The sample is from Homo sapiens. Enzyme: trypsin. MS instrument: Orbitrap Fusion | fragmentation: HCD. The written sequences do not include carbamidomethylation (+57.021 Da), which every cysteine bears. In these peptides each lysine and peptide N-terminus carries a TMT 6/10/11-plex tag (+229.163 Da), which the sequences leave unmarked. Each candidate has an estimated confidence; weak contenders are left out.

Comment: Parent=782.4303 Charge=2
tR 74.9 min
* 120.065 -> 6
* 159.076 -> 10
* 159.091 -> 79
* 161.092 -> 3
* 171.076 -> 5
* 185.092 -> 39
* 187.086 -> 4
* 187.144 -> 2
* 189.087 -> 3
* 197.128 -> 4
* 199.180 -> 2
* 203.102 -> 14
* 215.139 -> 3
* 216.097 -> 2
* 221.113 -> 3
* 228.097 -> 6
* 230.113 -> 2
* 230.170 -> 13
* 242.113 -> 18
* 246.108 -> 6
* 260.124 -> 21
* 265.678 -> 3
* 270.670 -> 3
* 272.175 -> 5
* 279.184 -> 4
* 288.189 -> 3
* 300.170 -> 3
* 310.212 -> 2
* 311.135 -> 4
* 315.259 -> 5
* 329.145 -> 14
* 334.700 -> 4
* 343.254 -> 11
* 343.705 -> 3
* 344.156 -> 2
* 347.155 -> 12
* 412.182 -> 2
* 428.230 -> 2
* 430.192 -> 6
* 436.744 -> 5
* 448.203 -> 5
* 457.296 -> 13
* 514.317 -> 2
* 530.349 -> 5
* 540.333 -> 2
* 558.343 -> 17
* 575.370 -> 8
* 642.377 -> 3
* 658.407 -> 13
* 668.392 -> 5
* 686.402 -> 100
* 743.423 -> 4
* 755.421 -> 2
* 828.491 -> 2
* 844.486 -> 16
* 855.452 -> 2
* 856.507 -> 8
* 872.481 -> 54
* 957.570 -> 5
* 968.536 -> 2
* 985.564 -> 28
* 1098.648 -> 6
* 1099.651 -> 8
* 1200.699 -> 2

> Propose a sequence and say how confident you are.
INTQWLLTSGTT 0.99

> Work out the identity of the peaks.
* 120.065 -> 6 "y1"
* 159.076 -> 10 "int. GT"
* 159.091 -> 79 "Imm-W"
* 161.092 -> 3 "int. TS-CO"
* 171.076 -> 5 "int. TS-H2O"
* 185.092 -> 39 "none"
* 187.086 -> 4 "none"
* 187.144 -> 2 "int. LT-CO"
* 189.087 -> 3 "int. TS"
* 197.128 -> 4 "int. LT-H2O"
* 199.180 -> 2 "none"
* 203.102 -> 14 "y2-H2O"
* 215.139 -> 3 "int. LT"
* 216.097 -> 2 "int. NT"
* 221.113 -> 3 "y2"
* 228.097 -> 6 "int. TSG-H2O"
* 230.113 -> 2 "int. TQ"
* 230.170 -> 13 "tag ion"
* 242.113 -> 18 "none"
* 246.108 -> 6 "int. TSG"
* 260.124 -> 21 "y3-H2O"
* 265.678 -> 3 "none"
* 270.670 -> 3 "none"
* 272.175 -> 5 "int. WL-CO"
* 279.184 -> 4 "none"
* 288.189 -> 3 "none"
* 300.170 -> 3 "int. WL"
* 310.212 -> 2 "none"
* 311.135 -> 4 "none"
* 315.259 -> 5 "a1"
* 329.145 -> 14 "none"
* 334.700 -> 4 "none"
* 343.254 -> 11 "b1"
* 343.705 -> 3 "none"
* 344.156 -> 2 "int. NTQ"
* 347.155 -> 12 "y4-H2O"
* 412.182 -> 2 "none"
* 428.230 -> 2 "int. QWL"
* 430.192 -> 6 "none"
* 436.744 -> 5 "none"
* 448.203 -> 5 "y5-H2O"
* 457.296 -> 13 "b2"
* 514.317 -> 2 "none"
* 530.349 -> 5 "a3"
* 540.333 -> 2 "b3-H2O"
* 558.343 -> 17 "b3"
* 575.370 -> 8 "none"
* 642.377 -> 3 "none"
* 658.407 -> 13 "a4"
* 668.392 -> 5 "b4-H2O"
* 686.402 -> 100 "b4"
* 743.423 -> 4 "none"
* 755.421 -> 2 "none"
* 828.491 -> 2 "none"
* 844.486 -> 16 "a5"
* 855.452 -> 2 "b5-NH3"
* 856.507 -> 8 "none"
* 872.481 -> 54 "b5"
* 957.570 -> 5 "a6"
* 968.536 -> 2 "b6-NH3"
* 985.564 -> 28 "b6"
* 1098.648 -> 6 "b7"
* 1099.651 -> 8 "b7+i"
* 1200.699 -> 2 "none"

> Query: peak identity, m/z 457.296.
The m/z 457.296 peak is b2, meaning the first 2 residues (IN), charge 1+.

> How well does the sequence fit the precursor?
By calculation the m/z is 782.4326, which means an error of -3.0 ppm.

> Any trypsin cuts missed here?
Count: 0.

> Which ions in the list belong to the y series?
y1 and y2.